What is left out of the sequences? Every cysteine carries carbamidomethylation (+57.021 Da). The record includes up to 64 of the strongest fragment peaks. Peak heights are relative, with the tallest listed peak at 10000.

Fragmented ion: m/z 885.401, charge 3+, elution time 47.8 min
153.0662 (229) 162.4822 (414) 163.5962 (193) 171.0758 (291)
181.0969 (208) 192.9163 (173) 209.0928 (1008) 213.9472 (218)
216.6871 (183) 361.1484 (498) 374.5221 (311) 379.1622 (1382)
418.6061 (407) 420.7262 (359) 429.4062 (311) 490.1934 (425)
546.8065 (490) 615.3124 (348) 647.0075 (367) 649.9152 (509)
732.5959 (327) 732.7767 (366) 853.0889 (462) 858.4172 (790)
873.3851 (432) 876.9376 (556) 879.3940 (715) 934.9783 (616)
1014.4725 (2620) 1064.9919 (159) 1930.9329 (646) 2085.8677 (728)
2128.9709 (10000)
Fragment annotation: 858.4172 y7, 876.9376 y15++, 1014.4725 y17++ +CD, 2128.9709 y18 +T, 1064.9919 y18++, 209.0928 b2 +(pyro)-QP, 379.1622 b4-H2O, 181.0969 a2, 879.3940 prec-H2O+++
Candidate peptides:
#1 (pyro)-QPSTETCDSSNIHEVKPEQIEDK (prob. 0.60)
Observed mass: 2653.181 Da

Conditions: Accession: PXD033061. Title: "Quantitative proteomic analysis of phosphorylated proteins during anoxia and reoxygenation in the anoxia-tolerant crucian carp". Organism of origin: Carassius carassius. Proteins were digested with trypsin. Spectra from Q Exactive.